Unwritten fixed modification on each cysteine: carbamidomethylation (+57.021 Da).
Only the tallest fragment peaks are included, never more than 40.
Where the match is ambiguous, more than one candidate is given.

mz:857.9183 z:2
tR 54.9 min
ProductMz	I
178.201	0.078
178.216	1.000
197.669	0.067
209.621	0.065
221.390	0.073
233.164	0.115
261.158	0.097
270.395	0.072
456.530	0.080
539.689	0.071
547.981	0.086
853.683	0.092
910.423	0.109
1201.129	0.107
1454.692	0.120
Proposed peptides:
1. LFTSDLQDK[+114.0429]NEYK (low)
What each peak is: y6 at 910.423, y11 at 1454.692, b2 at 261.158, a2 at 233.164

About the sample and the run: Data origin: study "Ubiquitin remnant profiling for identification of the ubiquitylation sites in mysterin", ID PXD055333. The sample was obtained from Homo sapiens. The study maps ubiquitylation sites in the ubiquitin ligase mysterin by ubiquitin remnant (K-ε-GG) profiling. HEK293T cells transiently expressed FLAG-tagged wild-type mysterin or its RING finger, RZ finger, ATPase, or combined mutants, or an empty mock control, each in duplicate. Sample details: strain: HEK293T; material: cells; genotype: mysterin RZ finger mutant (H4509A) overexpression; extract: K-ε-GG ubiquitin remnant peptide enrichment. The digest was prepared with trypsin. Which instrument and fragmentation? Orbitrap Fusion Lumos and HCD.